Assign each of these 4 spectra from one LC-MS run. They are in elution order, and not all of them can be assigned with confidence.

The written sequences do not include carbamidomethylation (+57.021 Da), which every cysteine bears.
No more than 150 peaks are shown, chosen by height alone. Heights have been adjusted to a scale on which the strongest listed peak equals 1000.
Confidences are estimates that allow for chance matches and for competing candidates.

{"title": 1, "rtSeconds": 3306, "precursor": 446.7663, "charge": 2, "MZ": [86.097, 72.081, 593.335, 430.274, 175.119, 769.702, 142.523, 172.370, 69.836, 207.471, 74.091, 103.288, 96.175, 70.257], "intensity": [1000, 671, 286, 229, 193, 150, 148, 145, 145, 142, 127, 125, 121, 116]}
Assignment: LSVYAALR
Chance of being right: 0.90
Labelled peaks:
| m/z | ion |
|---|---|
| 72.081 | immonium V |
| 86.097 | immonium L/I |
| 175.119 | y1 |
| 430.274 | y4 |
| 593.335 | y5 |

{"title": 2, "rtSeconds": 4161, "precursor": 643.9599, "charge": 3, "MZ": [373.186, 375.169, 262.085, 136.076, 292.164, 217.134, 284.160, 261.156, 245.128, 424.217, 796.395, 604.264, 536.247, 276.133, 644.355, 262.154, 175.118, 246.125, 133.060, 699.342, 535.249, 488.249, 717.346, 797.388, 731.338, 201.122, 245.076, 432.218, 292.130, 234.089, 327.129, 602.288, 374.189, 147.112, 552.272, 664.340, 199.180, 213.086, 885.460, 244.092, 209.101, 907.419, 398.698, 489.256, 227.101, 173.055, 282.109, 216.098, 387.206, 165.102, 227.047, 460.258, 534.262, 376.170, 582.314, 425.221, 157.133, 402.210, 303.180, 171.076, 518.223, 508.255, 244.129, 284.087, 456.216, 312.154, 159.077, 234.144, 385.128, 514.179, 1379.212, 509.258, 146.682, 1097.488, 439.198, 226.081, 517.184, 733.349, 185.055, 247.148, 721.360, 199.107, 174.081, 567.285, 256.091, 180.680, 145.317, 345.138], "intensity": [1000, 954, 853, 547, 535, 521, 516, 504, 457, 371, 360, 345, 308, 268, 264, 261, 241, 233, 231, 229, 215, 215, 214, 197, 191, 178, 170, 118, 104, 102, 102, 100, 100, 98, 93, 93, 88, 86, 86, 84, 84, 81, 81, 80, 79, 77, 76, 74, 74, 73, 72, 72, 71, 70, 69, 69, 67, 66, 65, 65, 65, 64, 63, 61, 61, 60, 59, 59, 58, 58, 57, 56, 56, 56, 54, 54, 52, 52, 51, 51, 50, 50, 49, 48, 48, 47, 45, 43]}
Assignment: unknown

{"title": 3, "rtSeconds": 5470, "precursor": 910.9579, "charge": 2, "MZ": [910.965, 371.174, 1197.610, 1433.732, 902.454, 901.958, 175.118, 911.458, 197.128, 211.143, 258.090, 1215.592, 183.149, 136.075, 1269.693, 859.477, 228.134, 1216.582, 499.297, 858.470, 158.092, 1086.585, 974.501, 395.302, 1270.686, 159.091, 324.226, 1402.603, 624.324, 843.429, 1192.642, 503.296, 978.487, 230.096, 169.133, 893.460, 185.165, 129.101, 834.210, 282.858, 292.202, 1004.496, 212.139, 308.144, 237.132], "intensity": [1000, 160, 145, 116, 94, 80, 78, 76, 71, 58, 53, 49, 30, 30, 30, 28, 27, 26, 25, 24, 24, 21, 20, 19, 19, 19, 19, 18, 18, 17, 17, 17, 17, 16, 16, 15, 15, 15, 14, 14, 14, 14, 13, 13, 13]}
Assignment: CPLPRPWALTFSYGR
Chance of being right: 0.90
Labelled peaks:
| m/z | ion |
|---|---|
| 136.075 | immonium Y |
| 158.092 | y1-NH3 |
| 159.091 | immonium W |
| 175.118 | y1 |
| 183.149 | internal PL-CO |
| 211.143 | internal PL |
| 230.096 | a2 |
| 258.090 | b2 |
| 371.174 | b3 |
| 624.324 | b5 |
| 843.429 | y7 |
| 901.958 | parent-H2O++ |
| 902.454 | parent-H2O++ isotope |
| 910.965 | parent++ |
| 978.487 | b8 |
| 1192.642 | b10 |
| 1197.610 | y10 |
| 1433.732 | y12-NH3 |

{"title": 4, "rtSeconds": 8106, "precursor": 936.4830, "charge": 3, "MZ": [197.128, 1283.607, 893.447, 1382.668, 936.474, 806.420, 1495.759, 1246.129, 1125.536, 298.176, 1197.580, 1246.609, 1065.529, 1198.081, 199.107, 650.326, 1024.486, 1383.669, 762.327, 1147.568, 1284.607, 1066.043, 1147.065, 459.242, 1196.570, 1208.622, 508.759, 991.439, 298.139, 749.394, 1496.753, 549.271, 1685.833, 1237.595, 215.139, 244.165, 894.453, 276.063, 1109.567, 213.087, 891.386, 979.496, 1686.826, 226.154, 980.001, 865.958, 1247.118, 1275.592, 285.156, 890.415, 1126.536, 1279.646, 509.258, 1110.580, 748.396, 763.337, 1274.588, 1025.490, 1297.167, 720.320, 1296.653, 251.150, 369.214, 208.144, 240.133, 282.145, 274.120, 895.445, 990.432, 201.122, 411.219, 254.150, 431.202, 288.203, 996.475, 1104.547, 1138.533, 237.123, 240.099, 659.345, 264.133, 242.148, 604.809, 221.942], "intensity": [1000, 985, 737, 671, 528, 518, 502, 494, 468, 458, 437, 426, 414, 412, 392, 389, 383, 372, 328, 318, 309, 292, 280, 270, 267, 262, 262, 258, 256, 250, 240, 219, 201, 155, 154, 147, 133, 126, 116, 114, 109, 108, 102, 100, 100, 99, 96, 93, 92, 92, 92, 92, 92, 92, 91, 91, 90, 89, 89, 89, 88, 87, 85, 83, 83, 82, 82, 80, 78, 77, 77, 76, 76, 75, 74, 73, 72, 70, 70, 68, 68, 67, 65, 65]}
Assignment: no peptide assigned

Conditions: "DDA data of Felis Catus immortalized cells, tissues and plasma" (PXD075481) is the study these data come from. The specimen is from Felis catus. The sample: material: brain tissue; health: healthy. The protease used was trypsin. Spectra from Q Exactive HF, fragmentation method HCD.